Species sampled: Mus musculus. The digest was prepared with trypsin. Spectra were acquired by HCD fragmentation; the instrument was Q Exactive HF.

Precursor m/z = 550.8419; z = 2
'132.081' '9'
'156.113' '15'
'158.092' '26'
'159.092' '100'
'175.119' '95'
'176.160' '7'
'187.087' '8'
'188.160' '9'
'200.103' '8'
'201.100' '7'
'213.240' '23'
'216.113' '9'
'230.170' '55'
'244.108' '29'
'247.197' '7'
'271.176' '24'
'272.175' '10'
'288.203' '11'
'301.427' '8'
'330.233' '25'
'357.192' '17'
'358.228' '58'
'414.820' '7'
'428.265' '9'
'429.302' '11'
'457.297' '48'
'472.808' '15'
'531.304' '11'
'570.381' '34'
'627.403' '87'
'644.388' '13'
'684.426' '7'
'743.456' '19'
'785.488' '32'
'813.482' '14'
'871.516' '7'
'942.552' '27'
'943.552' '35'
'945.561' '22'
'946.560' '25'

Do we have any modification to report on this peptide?
Yes, the peptide has a TMT 6/10/11-plex tag on the N-terminus.

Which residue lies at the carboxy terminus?
That is arginine (R).

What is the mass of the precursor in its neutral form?
With 1.00728 as the proton mass, (m/z − 1.00728) × 2 = 1099.669 Da.

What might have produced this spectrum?
1. (tmt)-QVLGWIR 0.99

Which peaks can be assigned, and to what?
y1 +R	175.119
y2 +I	288.203
y4 +GW	531.304
y5 +L	644.388
y6 +V	743.456
b1 +(tmt)-Q	358.228
b2 +V	457.297
b3 +L	570.381
b4 +G	627.403
b5 +W	813.482
y1-17	158.092
y2-17	271.176
a1	330.233
a2	429.302
a5	785.488
internal GW-28	216.113
internal GW	244.108
internal LGW	357.192
W immonium	159.092
whole tag	230.170

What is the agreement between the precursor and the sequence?
The deviation from the calculated m/z of 550.8425 is -1.1 ppm.

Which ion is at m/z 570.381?
That peak, m/z 570.381, is b3: the first 3 residues (QVL), charge 1+.

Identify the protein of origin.
Kalirin (Kalrn, A2CG49), residues 883 to 889 (not unique: other genes encoding it, 1).